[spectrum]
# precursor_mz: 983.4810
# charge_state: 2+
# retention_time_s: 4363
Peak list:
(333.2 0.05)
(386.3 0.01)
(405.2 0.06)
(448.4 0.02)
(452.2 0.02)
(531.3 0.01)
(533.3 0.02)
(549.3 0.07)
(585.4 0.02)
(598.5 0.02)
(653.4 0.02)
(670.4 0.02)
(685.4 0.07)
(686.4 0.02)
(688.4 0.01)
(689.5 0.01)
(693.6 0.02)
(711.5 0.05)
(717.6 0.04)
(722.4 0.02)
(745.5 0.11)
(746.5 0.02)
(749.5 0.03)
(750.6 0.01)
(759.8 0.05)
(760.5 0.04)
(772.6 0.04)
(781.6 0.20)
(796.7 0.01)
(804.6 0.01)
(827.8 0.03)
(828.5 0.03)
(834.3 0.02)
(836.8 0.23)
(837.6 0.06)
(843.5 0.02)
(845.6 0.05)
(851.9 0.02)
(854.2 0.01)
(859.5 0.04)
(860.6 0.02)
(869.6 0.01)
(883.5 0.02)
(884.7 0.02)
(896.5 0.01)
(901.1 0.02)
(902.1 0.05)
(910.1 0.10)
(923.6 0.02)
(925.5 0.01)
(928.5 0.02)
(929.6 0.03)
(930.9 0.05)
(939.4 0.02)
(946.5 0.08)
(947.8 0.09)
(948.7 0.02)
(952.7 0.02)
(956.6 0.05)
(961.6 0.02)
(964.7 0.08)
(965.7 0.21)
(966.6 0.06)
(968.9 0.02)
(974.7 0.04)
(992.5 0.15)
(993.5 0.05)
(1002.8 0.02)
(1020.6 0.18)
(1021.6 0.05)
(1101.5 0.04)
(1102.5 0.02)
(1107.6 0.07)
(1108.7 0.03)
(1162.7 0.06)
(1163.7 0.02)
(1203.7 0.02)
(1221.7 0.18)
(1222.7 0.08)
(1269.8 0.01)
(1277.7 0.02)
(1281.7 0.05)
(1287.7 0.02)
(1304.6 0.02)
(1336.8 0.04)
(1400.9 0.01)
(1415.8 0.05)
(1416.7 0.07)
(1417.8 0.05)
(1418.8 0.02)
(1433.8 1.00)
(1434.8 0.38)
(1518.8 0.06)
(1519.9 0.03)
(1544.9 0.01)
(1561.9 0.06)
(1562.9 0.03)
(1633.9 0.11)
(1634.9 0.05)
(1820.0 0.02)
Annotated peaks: 1433.8 = y13; 1434.8 = y13 13C; 836.8 = y15-H2O^2; 781.6 = y14^2; 1221.7 = y11; 1020.6 = y9; 745.5 = b6; 1633.9 = b14; 1222.7 = y11 13C; 946.5 = b8; 1107.6 = y10; 549.3 = y5; 1416.7 = y13-NH3; 405.2 = b3; 1518.8 = b13; 1561.9 = y14; 1634.9 = b14 13C; 1415.8 = y13-H2O; 845.6 = y15^2; 333.2 = y3; 1021.6 = y9 13C; 974.7 = p-H2O^2; 859.5 = b7; 1336.8 = y12; 749.5 = y7; 1562.9 = y14 13C; 1108.7 = y10 13C; 1519.9 = b13 13C; 929.6 = b8-NH3; 533.3 = b4; 923.6 = y8; 448.4 = y4; 928.5 = b8-H2O; 860.6 = b7 13C; 746.5 = b6 13C; 750.6 = y7 13C
ID: YIQKPDNSPC[+71.0371]SITDSVK
Confidence: highly likely, 90%
Not ruled out: n/a
Mass error: -2.0 ppm; Intensity explained: 62%; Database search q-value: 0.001; From protein: Target of Nesh-SH3 (ABI3BP, Q7Z7G0); Taxon: Homo sapiens; Observed mass: 1964.947 Da; Order taken from the database: Y1-I2, S11-I12, S15-K17

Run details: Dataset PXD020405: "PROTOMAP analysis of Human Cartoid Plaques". Organism of origin: Homo sapiens. 100 µg protein extract separated on 10% SDS-PAGE; each lane cut into 22 bands, in-gel trypsin digestion; label-free LC-MS/MS on LTQ or LTQ Orbitrap Velos. Sample conditions: material: carotid atherosclerotic plaque tissue; clinical group: carotid atherosclerosis; method: SDS-PAGE in-gel tryptic digest, label-free LC-MS/MS; fraction: gel band 1. Peptides were produced with trypsin as the protease. Which fragmentation method? CID. Fragment masses are of low resolution, good to about 0.5 m/z.